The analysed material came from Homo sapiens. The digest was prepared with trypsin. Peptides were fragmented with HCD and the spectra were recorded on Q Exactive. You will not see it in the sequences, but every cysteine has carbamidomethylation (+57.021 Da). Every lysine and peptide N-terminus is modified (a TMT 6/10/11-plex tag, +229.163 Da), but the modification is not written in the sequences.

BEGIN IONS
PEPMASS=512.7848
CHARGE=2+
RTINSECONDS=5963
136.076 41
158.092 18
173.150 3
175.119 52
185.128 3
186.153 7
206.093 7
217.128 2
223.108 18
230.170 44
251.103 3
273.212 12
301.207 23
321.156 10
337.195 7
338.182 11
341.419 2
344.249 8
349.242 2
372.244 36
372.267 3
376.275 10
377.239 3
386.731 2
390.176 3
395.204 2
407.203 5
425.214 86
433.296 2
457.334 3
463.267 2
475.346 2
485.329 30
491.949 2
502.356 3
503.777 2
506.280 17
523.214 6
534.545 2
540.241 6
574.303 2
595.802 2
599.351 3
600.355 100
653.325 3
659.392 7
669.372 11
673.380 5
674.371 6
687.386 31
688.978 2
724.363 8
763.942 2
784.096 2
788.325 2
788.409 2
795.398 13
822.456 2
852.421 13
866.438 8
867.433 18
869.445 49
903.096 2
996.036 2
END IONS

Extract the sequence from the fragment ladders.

In neutral form, the 2+ precursor at m/z 512.7848 has a mass of 1023.555 Da.

y ladder as read from the C-terminus, with water plus a proton (19.018) as the base:
y1 175.119: +156.101 = R
y2 338.182: +163.063 = Y
y3 425.214: +87.032 = S
y4 540.241: +115.027 = D
y5 653.325: +113.084 = L/I
y6 724.363: +71.038 = A
Remaining mass between the last y ion and MH+: 300.20 = A with the terminal +229.16

Reading from the N-terminal end, the b series starts at a proton (1.007):
b1 301.207: +300.200 = A with the terminal +229.16
b2 372.244: +71.037 = A
b3 485.329: +113.085 = L/I
b4 600.355: +115.026 = D
b5 687.386: +87.031 = S
Taking water and the last b ion from MH+ leaves 319.17 = tentatively R + Y, order unknown

The peptide assignment is AAIDSYR, for which the calculated mass is 1023.555 Da. The masses do not tell L from I, so that choice is not read from the ladders.

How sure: 0.99
Identified fragments: 175.119 [y1] | 338.182 [y2] | 425.214 [y3] | 540.241 [y4] | 653.325 [y5] | 724.363 [y6] | 301.207 [b1] | 372.244 [b2] | 485.329 [b3] | 600.355 [b4] | 687.386 [b5] | 158.092 [y1-NH3] | 321.156 [y2-NH3] | 407.203 [y3-H2O] | 523.214 [y4-NH3] | 669.372 [b5-H2O] | 273.212 [a1] | 344.249 [a2] | 457.334 [a3] | 659.392 [a5] | 503.777 [precursor-H2O++] | 185.128 [internal-AI] | 223.108 [internal-SY-CO] | 251.103 [internal-SY] | 136.076 [immonium Y] | 230.170 [intact tag]